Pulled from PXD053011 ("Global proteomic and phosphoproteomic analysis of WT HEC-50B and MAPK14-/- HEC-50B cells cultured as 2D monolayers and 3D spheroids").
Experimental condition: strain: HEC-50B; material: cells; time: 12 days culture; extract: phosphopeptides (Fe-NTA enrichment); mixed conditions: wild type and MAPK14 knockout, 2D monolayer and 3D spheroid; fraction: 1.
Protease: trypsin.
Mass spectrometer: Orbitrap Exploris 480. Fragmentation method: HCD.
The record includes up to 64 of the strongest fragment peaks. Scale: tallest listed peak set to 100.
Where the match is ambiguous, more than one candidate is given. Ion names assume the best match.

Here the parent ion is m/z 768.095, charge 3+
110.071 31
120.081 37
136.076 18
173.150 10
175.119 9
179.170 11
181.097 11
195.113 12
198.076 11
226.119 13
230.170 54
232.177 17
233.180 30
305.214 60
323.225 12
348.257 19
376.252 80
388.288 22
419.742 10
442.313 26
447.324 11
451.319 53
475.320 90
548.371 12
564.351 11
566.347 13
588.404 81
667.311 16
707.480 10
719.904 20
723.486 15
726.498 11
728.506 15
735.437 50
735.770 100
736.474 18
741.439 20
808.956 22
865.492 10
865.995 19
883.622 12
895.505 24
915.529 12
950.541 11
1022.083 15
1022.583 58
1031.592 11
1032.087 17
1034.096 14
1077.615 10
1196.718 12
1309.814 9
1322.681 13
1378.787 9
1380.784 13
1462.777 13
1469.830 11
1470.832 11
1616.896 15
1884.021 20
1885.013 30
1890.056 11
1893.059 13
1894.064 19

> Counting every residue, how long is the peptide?
11 residues.

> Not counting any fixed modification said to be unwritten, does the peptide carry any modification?
Yes, list a TMTpro tag on the N-terminus, carbamidomethylation on C5, phosphorylation on S7, a TMTpro tag on K10 and a TMTpro tag on K11.

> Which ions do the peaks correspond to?
- 120.081: F immonium
- 305.214: whole tag
- 348.257: a1
- 376.252: b1
- 442.313: y2^2
- 447.324: a2
- 451.319: y1
- 475.320: b2
- 564.351: y4^2
- 588.404: b3
- 735.437: parent-H3PO4^3
- 735.770: parent-H3PO4^3+i
- 808.956: y8-H3PO4^2
- 865.492: y9-H3PO4^2
- 865.995: y9-H3PO4^2+i
- 883.622: y2
- 895.505: b5
- 1077.615: b7-H3PO4
- 1196.718: y5-H3PO4
- 1469.830: y7-H3PO4
- 1470.832: y7-H3PO4+i
- 1616.896: y8-H3PO4

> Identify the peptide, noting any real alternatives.
- [+304.2071]-AVLFC[+57.0215]LS[+79.9663]EDK[+304.2071]K[+304.2071] (99%)

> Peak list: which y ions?
y1, y2 and y4.